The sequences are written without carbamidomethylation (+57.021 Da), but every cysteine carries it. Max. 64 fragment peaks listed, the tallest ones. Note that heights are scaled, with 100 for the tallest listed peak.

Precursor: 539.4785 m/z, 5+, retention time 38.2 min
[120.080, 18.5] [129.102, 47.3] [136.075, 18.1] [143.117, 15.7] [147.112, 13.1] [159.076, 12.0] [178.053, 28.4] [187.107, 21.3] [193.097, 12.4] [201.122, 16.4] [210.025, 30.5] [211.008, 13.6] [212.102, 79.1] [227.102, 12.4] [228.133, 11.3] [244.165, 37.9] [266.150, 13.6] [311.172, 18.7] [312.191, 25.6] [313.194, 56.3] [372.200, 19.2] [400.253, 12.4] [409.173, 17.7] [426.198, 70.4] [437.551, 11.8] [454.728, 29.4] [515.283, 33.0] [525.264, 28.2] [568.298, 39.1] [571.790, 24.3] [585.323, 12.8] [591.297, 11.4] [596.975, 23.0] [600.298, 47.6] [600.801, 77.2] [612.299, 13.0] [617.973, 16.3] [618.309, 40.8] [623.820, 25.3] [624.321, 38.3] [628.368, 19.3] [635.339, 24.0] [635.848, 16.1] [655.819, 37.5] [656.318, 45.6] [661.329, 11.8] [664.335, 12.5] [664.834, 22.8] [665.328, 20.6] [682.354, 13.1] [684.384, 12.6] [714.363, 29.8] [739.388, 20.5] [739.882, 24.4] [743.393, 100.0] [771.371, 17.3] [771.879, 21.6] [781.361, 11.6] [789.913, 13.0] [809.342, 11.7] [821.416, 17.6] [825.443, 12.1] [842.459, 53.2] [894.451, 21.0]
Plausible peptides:
  SAKLDIDVPNVDVQGPELHM[Oxidation]KM[Oxidation]PK 98%
Theoretical neutral mass: 2692.3564 Da
Precursor mass error: -0.1 ppm
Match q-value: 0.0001
From protein: AHNAK nucleoprotein (Ahnak, E9Q616)
Residues: 855-878
Protein's organism: Mus musculus
Observed mass: 2692.356 Da
What each peak is:
147.112  y1
244.165  y2
571.790  y9^2
600.298  y10^2
664.335  y11^2
771.371  y13^2
617.973  y16^3
159.076  b2
400.253  b4
515.283  b5
628.368  b6
743.393  b7
372.200  b7^2
842.459  b8
129.102  y1-H2O
739.388  y6-CH4SO
591.297  y10-H2O^2
655.819  y11-NH3^2
825.443  b8-NH3
568.298  b11-NH3^2
311.172  internal VPN
426.198  internal DVPN
525.264  internal PNVDV
656.318  y11-NH3^2+i
771.879  y13^2+i

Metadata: This one is from Mus musculus. Recorded for this sample: material: keratinocytes; genotype: Cre-inducible TurboID-MAP3K1 transgenic. Enzyme used for proteolysis: trypsin. MS/MS on Orbitrap Eclipse, fragmentation by HCD.